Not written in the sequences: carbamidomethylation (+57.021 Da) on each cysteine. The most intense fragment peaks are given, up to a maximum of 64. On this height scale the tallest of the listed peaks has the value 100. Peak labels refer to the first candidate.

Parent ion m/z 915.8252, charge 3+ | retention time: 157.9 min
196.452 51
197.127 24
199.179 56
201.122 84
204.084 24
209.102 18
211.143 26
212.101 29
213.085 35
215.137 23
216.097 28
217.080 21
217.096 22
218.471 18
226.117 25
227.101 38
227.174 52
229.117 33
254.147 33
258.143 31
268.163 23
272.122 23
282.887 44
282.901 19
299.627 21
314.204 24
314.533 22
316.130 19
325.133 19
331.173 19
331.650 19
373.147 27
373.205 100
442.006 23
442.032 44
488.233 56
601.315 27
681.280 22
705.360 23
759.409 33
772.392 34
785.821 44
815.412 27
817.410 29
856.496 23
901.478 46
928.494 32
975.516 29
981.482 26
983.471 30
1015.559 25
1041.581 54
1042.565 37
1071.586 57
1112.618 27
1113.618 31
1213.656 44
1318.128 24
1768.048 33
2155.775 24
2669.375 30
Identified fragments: 373.21 = y3, 488.23 = y4, 601.32 = y5, 815.41 = y7, 928.49 = y8, 1041.58 = y9, 1112.62 = y10, 1213.66 = y11, 201.12 = b2, 258.14 = y2-H2O, 1113.62 = y10 iso1
Top candidate: TVFSSICPNVTAAALTAILDVLDPEK, strong
Modified residues: only the fixed ones | Molecular formula: C122H201N29O40S | Matched intensity: 26% | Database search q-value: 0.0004 | Source protein: MYB binding protein (P160) 1a (MYBBP1A, A0A671TT56) | Location: 687-712

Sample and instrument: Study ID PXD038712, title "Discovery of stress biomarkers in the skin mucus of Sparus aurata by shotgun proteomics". Sample species: Sparus aurata. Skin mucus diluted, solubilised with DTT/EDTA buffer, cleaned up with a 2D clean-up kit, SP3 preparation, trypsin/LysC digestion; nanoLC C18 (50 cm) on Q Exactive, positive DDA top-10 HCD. Conditions of this sample: material: skin mucus; treatment: hypoxia. Protein digestion was performed with trypsin. Instrument for these spectra: Q Exactive.